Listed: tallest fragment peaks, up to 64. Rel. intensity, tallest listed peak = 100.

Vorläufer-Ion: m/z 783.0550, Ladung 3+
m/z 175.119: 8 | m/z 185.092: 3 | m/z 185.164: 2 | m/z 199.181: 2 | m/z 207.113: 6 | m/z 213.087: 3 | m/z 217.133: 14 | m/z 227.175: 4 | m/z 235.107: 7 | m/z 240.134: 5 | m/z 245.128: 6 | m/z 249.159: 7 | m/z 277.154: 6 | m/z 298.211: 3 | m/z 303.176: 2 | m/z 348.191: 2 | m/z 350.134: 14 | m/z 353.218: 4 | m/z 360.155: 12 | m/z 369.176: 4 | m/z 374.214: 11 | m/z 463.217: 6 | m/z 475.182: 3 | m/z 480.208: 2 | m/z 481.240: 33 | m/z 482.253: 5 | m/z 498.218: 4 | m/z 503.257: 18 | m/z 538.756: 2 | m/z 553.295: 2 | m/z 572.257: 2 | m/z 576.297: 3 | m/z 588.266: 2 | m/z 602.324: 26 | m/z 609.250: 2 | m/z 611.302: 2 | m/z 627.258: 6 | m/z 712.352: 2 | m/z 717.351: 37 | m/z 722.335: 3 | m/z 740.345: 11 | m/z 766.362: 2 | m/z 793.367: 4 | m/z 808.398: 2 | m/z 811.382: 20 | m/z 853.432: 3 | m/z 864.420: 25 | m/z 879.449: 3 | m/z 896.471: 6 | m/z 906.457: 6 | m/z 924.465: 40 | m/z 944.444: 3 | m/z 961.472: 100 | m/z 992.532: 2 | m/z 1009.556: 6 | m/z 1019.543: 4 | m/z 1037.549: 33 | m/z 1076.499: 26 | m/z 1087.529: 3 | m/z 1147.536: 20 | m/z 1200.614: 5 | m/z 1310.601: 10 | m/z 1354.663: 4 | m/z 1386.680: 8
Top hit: [-17.0265]-QKEEELALLYADPFDVEAQR
ID confidence: 99%
Next best: none found
Chemical formula: C105H159N25O36 | Precursor mass error: +2.2 ppm | Bonds covered: 18 of 19 | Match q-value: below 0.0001 | Neutral mass: 2346.143 Da | Order not fixed by the main ion series: Q1-K2
Fragment assignments: 175.119 is y_1 +R; 303.176 is y_2 +Q; 374.214 is y_3 +A; 503.257 is y_4 +E; 602.324 is y_5 +V; 717.351 is y_6 +D; 864.420 is y_7 +F; 961.472 is y_8 +P; 481.240 is y_8^2; 1076.499 is y_9 +D; 538.756 is y_9^2; 1147.536 is y_10 +A; 1310.601 is y_11 +Y; 712.352 is y_12^2 +L; 240.134 is b_2 +[-17.0265]-QK; 369.176 is b_3 +E; 185.092 is b_3^2; 498.218 is b_4 +E; 627.258 is b_5 +E; 740.345 is b_6 +L; 811.382 is b_7 +A; 924.465 is b_8 +L; 1037.549 is b_9 +L; 1200.614 is b_10 +Y; 1386.680 is b_12 +AD; 944.444 is y_8-NH3; 480.208 is b_4-H2O; 609.250 is b_5-H2O; 722.335 is b_6-H2O; 793.367 is b_7-H2O; 906.457 is b_8-H2O; 1019.543 is b_9-H2O; 896.471 is a_8; 1009.556 is a_9; 199.181 is internal LL-CO; 207.113 is internal YA-CO; 213.087 is internal DP; 217.133 is internal PF-CO; 227.175 is internal LL; 235.107 is internal YA; 245.128 is internal PF; 249.159 is internal LY-CO; 277.154 is internal LY; 298.211 is internal LAL; 348.191 is internal LYA; 350.134 is internal YAD; 360.155 is internal DPF; 463.217 is internal LYAD; 475.182 is internal DPFD; 588.266 is internal PFDVE

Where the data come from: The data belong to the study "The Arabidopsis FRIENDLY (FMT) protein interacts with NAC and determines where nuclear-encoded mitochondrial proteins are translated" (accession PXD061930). Sample origin: Arabidopsis thaliana. Recorded for this sample: material: seedlings; time: 8 days growth, 6 h biotin labelling; medium: liquid medium; extract: streptavidin-purified biotinylated proteins, on-bead trypsin digest. Protease used: trypsin. Instrument used: Q Exactive Plus.